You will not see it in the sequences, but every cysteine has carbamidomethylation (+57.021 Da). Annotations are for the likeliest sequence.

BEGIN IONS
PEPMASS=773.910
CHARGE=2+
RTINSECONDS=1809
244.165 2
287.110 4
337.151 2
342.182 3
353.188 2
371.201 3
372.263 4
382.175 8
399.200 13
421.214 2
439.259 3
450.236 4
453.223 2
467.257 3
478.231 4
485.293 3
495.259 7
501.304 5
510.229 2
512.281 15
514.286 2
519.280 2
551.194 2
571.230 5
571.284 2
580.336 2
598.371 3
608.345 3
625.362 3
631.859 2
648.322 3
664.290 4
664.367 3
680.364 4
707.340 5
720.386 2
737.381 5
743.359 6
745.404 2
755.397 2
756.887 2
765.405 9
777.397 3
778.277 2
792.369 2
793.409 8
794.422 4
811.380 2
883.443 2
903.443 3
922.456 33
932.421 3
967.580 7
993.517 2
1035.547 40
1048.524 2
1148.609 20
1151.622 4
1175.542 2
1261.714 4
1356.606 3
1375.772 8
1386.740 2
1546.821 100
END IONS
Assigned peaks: 244.17 is y(2) +PK | 372.26 is y(3) +K | 501.30 is y(4) +E | 664.37 is y(5) +Y | 793.41 is y(6) +E | 922.46 is y(7) +E | 1035.55 is y(8) +L | 1148.61 is y(9) +L | 1261.71 is y(10) +L | 1375.77 is y(11) +N | 745.40 is y(12)²⁺ +N | 399.20 is b(4) | 512.28 is b(5) +L | 625.36 is b(6) +L | 883.44 is b(8) +EE | 1175.54 is b(10) +YE | 453.22 is y(7)-NH3²⁺ | 382.18 is b(4)-NH3 | 495.26 is b(5)-NH3 | 608.35 is b(6)-NH3 | 737.38 is b(7)-NH3 | 765.41 is p-NH3²⁺ | 1546.82 is p
Best hit: GNNLLLEEYEKPK
Confidence: 99%
Other contenders: n/a
Elemental formula: C69H111N17O23; Calculated monoisotopic mass: 1545.8039 Da; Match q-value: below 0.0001; Neutral mass: 1545.805 Da; Residues whose order the peaks leave open: P12-K13

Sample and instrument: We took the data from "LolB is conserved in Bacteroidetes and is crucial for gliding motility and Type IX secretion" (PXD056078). Sample origin: Flavobacterium johnsoniae. Proteins were digested with trypsin. These spectra were measured on timsTOF Pro.